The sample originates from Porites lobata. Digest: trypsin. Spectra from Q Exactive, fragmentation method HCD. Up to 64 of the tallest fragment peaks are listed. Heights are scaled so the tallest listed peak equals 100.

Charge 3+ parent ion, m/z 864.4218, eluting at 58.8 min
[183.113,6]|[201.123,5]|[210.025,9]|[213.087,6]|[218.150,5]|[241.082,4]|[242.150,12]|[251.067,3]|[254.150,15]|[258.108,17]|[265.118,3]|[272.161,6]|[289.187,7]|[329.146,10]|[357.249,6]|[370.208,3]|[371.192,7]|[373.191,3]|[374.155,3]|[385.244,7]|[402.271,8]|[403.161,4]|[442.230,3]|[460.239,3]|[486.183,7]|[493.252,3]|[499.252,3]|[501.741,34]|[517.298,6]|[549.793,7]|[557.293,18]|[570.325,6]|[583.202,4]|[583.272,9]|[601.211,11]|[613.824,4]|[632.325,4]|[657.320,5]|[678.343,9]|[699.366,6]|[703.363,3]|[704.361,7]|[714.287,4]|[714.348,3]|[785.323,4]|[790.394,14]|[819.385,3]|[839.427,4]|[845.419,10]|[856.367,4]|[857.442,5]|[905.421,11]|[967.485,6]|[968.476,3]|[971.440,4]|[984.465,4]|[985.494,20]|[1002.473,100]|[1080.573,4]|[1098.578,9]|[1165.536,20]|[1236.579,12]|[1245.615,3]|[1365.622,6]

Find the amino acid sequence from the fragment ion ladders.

From precursor m/z 864.4218 and charge 3+, the neutral mass comes to 2590.244 Da.

y ladder, read from the C-terminal end, beginning with water plus a proton (19.018):
y2 218.150: +199.132 = a gap consistent with A + K
y3 289.187: +71.037 = A
y4 402.271: +113.084 = L/I
y5 517.298: +115.027 = D
y6 632.325: +115.027 = D
y7 703.363: +71.038 = A
y8 790.394: +87.031 = S
y9 905.421: +115.027 = D
y10 1002.473: +97.052 = P
y11 1165.536: +163.063 = Y
y12 1236.579: +71.043 = A
y13 1365.622: +129.043 = E
From the final y ion to the full peptide (MH+): 1225.63 = residues not identified by this step

b ions in order from the N-terminus, measured from a proton (1.007):
b2 201.123: +200.116 = a gap consistent with L/I + S, or T + V
b3 272.161: +71.038 = A
b4 385.244: +113.083 = L/I
b6 570.325: +185.081 = a gap consistent with A + N, or G + Q
b7 699.366: +129.041 = E
b9 857.442: +158.076 = a gap consistent with A + S, or G + T
b10 985.494: +128.052 = Q
b11 1098.578: +113.084 = L/I

The complement of y 1365.622 lies 128.06 from b 1098.578: Q

Partial sequence: (200.116 Da)AL(185.081 Da)E(158.076 Da)QLQEAYPDSADDLA(199.132 Da). Any L could be I.

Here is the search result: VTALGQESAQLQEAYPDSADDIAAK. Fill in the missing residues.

- VT: calculated 200.116, observed 200.116
- GQ: calculated 185.080, observed 185.081
- SA: calculated 158.069, observed 158.076
- AK: calculated 199.132, observed 199.132
The whole peptide comes to 2590.240 Da, against 2590.244 measured.

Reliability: 99%
Assigned peaks:
183.113  b2-H2O
201.123  b2
213.087  int PD
218.150  y2
242.150  int QL
254.150  b3-H2O
258.108  int QE
272.161  b3
289.187  y3
329.146  int QEA
357.249  a4
370.208  int QLQ
371.192  int LQE
385.244  b4
402.271  y4
442.230  int LQEA
486.183  int PDSAD
499.252  int QLQE
501.741  y10++
517.298  y5
570.325  b6
583.272  y11++
601.211  int PDSADD
632.325  y6
699.366  b7
703.363  y7
790.394  y8
839.427  b9-H2O
857.442  b9
905.421  y9
967.485  b10-H2O
968.476  b10-NH3
984.465  y10-H2O
985.494  b10
1002.473  y10
1080.573  b11-H2O
1098.578  b11
1165.536  y11
1236.579  y12
1365.622  y13